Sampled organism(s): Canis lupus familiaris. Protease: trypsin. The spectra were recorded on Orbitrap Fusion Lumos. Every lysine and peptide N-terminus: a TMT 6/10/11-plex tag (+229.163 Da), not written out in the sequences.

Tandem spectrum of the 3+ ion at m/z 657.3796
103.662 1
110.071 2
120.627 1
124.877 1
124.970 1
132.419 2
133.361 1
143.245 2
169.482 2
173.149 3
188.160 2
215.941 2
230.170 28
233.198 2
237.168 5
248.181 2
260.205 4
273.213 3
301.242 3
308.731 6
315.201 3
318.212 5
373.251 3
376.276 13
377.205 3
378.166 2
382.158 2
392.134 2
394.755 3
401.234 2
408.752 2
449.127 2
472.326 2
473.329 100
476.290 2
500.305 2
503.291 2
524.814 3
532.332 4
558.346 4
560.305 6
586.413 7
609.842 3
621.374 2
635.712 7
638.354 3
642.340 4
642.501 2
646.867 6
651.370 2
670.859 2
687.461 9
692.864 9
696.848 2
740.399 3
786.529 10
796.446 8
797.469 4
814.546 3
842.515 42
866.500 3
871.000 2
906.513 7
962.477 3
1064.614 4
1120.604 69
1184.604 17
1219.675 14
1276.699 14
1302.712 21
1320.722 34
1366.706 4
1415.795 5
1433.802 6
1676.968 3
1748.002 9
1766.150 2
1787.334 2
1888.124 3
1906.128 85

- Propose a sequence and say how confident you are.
  M(+15.99)KGDYDVTIPK, probability 0.99

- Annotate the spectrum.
  tag ion (230.170), y2++ (237.168), y1 (376.276), b1 (377.205), int(YDV) (378.166), y2 (473.329), y3 (586.413), b7++ (642.340), y4 (687.461), b8++ (692.864), b9-H2O++ (740.399), y5 (786.529), y10++ (797.469), b4-CH4SO (842.515), b4 (906.513), y7 (1064.614), b6-CH4SO (1120.604), b6 (1184.604), b7-CH4SO (1219.675), b8-CH4SO (1320.722), b8-H2O (1366.706), b9-CH4SO (1433.802)